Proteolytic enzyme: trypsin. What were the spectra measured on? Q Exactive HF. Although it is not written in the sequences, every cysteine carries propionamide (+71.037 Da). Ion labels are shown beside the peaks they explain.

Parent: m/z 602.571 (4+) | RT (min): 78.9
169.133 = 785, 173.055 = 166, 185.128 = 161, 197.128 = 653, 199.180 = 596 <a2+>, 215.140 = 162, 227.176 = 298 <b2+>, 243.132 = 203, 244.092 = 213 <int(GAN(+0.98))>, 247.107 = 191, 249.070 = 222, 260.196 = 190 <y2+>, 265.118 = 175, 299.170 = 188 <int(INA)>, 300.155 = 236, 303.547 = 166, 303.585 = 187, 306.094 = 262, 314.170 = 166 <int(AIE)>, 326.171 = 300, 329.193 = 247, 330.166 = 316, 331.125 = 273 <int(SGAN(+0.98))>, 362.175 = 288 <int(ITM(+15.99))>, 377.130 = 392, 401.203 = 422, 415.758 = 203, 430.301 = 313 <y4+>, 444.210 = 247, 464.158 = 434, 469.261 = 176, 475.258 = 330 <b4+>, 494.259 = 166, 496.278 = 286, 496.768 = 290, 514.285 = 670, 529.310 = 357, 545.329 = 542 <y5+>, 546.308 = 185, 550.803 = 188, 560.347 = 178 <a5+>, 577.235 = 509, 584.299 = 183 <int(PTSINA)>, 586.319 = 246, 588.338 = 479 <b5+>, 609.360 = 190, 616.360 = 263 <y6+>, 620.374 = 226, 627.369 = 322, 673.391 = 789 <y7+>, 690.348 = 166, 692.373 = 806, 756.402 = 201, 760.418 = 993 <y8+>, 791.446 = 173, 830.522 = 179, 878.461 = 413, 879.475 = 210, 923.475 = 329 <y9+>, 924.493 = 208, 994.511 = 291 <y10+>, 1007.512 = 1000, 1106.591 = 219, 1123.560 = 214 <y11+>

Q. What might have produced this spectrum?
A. IITM(+15.99)LPTSINAIEAYSGAN(+0.98)GILK
Confidence: almost certain, 98%
Other candidates: none found